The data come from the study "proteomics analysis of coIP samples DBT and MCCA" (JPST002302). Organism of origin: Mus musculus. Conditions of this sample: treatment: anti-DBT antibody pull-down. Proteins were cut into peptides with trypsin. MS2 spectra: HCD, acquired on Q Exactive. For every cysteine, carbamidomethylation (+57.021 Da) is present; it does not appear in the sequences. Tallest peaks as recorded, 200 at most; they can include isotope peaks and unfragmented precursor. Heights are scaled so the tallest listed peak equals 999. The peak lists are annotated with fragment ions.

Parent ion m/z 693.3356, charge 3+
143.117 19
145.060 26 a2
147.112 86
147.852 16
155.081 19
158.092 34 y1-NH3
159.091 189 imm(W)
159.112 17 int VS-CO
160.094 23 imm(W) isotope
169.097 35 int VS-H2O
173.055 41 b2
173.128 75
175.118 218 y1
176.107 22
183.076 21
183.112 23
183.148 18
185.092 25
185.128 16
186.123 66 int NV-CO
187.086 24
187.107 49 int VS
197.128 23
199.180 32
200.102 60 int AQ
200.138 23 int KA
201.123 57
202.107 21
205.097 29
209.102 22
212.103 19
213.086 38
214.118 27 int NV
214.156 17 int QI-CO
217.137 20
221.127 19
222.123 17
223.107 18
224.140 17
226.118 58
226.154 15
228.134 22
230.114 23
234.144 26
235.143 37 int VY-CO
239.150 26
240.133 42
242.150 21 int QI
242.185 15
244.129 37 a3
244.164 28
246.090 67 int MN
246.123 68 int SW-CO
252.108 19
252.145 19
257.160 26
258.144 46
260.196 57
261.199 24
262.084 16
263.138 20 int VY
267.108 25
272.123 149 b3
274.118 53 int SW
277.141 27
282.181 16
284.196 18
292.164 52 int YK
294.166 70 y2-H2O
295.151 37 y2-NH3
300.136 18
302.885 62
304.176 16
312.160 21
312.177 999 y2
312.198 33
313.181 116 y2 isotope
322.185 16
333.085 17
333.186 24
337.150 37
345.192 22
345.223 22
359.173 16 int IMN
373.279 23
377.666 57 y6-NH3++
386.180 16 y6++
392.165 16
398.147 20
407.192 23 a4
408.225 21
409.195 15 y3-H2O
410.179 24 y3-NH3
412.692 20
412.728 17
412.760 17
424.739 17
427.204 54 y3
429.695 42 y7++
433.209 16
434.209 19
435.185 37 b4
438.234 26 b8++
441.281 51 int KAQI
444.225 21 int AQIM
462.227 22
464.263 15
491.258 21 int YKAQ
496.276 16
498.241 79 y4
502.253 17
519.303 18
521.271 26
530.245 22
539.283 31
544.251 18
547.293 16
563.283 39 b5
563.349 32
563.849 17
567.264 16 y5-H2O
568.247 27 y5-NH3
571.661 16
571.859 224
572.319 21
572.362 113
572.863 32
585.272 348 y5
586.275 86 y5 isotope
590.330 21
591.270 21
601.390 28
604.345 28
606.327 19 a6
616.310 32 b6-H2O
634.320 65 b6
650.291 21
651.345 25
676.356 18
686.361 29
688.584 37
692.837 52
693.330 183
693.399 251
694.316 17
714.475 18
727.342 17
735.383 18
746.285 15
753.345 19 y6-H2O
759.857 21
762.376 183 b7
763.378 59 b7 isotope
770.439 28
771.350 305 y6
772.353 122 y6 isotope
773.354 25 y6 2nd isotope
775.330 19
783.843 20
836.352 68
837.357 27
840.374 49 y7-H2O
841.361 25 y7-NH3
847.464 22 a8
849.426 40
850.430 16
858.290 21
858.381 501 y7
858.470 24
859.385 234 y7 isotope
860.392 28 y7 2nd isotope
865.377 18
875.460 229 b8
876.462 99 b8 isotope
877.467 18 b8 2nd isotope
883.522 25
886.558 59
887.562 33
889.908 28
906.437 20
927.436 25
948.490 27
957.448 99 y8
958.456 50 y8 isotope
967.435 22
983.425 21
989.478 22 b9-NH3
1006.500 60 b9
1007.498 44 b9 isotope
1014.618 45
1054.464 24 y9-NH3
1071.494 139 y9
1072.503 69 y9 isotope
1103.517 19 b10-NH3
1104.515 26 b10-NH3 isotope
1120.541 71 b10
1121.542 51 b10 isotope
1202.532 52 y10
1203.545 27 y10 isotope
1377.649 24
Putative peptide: GDVYKAQIMNVSWSADHR at M+1
Chance of being right: 99%
Molecular formula: C90H137N27O28S; Bonds covered: 16 of 17; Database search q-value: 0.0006; From protein: Lipoamide acyltransferase component of branched-chain alpha-keto acid dehydrogenase complex, mitochondrial (Dbt, P53395); Location: 436-453; Species: Mus musculus; Observed mass: 2076.985 Da (M+1 peak); Order not shown by the fragments: G1-D2